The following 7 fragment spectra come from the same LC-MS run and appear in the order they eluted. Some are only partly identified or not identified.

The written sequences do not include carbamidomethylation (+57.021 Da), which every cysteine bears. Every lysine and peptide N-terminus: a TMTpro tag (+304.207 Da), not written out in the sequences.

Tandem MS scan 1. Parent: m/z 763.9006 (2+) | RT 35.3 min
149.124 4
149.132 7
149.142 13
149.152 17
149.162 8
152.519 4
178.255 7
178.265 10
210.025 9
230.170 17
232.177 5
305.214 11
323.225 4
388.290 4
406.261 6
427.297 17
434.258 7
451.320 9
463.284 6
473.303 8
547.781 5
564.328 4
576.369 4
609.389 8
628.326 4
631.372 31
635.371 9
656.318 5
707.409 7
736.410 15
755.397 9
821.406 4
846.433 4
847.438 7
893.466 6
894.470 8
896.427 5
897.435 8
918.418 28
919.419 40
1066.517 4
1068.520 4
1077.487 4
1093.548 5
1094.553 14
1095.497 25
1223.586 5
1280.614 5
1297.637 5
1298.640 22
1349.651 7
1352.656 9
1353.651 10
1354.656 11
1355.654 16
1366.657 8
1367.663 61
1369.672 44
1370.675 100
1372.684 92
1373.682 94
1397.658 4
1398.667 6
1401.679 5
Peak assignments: none made
Candidate sequences: not identified

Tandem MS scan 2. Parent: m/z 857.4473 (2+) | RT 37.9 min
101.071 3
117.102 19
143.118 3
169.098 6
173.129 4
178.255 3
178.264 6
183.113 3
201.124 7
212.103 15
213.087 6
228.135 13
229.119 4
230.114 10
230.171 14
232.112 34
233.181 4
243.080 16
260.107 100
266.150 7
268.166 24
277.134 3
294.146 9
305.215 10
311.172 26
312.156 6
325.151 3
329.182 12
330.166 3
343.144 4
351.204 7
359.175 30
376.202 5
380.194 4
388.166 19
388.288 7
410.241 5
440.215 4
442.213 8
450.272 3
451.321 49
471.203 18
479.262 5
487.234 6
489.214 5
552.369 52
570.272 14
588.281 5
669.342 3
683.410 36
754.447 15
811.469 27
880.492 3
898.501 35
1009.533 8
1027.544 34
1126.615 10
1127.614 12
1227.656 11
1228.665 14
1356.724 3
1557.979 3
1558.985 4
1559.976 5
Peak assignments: none made
Candidate sequences: unidentified

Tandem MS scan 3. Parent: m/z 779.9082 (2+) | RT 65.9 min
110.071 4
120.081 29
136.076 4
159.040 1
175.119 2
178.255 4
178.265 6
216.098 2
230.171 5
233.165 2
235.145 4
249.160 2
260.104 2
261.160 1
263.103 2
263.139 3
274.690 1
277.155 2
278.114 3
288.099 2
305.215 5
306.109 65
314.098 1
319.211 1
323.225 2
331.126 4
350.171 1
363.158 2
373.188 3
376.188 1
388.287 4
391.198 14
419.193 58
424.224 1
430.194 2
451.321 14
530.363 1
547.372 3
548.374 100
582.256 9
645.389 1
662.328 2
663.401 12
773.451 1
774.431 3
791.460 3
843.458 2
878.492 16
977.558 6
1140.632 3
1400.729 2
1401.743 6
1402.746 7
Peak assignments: none made
Candidate sequences: no reliable match

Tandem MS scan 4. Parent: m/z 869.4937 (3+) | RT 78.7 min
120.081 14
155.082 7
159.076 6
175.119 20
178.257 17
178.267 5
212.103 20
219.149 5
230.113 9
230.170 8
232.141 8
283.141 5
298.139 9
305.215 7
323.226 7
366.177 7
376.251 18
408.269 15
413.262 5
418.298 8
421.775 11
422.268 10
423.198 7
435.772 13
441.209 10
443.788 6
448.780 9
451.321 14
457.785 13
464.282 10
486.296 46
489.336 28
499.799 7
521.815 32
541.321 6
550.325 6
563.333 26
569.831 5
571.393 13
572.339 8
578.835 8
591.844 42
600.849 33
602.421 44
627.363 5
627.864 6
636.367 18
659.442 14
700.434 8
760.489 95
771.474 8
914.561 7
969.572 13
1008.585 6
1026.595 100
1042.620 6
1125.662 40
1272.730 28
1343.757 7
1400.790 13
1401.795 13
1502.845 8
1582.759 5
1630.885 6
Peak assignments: none made
Candidate sequences: unassigned
Some peaks fit a peptide that may have been co-isolated: ALIGM[Oxidation]TAGATGAFVGTPAEVALIR (3+, m/z 869.83): y1 175.119, b2 489.336, y5 571.393, b3 602.421, b4 659.442, y6 700.434, y7 771.474, y9 969.572, y10 1026.595, y11 1125.662, y12 1272.730, y14 1400.790

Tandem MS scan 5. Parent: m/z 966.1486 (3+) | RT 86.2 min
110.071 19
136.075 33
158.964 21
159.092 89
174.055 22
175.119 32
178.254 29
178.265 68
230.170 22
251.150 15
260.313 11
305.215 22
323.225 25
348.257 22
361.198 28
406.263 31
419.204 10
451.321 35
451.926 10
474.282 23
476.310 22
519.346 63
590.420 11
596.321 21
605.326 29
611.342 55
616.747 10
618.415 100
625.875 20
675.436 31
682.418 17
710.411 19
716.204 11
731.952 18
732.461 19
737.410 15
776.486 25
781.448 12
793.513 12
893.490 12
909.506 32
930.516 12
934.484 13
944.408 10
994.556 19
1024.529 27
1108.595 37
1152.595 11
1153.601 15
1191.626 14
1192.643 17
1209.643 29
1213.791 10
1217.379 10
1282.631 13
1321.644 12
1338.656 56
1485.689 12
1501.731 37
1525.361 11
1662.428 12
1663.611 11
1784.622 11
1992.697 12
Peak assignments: none made
Candidate sequences: not identified

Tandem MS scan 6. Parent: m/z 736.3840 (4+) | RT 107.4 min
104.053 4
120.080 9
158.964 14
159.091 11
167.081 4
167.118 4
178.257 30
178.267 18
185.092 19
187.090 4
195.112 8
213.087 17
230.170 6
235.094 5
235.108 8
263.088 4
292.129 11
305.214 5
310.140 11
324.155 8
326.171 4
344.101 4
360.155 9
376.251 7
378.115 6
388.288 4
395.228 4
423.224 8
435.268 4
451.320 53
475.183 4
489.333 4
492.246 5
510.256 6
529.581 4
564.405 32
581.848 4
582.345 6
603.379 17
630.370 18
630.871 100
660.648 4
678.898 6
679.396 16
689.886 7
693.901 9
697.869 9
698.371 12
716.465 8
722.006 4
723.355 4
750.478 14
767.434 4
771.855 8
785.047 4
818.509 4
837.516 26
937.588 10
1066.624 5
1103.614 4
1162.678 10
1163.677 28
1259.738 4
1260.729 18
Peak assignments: {"159.091": "immonium W", "305.214": "intact tag", "451.320": "y1", "564.405": "y2", "750.478": "y3", "837.516": "y4", "1163.677": "b7", "1260.729": "b8"}
Candidate sequences:
1. VYLTWPVPNCAEGCPGSWIK, probability 80%

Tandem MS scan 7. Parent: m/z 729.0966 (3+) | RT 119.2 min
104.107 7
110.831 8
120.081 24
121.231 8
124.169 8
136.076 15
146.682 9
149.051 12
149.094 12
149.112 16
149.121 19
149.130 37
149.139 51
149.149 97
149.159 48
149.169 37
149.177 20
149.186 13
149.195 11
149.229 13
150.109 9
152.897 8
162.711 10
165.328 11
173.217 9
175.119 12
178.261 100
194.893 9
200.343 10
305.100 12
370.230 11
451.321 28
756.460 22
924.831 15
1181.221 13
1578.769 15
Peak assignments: none made
Candidate sequences: no confident match

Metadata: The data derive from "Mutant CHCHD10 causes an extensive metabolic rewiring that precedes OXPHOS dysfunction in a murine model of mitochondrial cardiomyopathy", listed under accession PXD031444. Taxon: Mus musculus. For digestion, trypsin was used. The instrument in this experiment was Orbitrap Fusion Lumos; ions were fragmented by HCD.